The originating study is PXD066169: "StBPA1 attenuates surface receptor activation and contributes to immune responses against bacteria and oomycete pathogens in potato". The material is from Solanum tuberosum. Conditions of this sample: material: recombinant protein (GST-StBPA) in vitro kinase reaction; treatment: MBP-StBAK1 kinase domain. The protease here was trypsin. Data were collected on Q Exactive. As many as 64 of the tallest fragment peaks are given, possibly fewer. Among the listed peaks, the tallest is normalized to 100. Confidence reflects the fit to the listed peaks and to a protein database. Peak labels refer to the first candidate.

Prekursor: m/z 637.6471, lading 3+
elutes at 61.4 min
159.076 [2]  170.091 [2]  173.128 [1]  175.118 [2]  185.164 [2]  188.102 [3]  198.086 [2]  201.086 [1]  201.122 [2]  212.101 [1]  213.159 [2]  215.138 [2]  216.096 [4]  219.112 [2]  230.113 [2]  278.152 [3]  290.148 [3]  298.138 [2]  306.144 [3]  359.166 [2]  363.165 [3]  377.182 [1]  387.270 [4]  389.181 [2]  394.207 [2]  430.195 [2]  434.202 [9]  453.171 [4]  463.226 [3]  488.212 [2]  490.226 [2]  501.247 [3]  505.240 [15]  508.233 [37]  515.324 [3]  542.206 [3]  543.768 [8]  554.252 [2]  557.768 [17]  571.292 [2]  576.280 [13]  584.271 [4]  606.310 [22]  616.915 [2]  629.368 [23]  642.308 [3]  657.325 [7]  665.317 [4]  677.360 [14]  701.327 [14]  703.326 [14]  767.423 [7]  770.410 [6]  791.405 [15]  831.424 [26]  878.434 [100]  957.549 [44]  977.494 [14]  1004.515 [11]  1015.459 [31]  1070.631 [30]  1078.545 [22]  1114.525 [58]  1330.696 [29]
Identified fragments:
278.15  y2
677.36  y7
791.41  y8
878.43  y9
977.49  y10
1078.55  y11
216.10  b2
363.17  b3
434.20  b4
505.24  b5
576.28  b6
198.09  b2-H2O
188.10  a2
290.15  internal AFA
Call: [+57.0215]-SAFAAAEQTVSNAGSAIMK
P(correct): 0.70
Precursor neutral mass: 1909.919 Da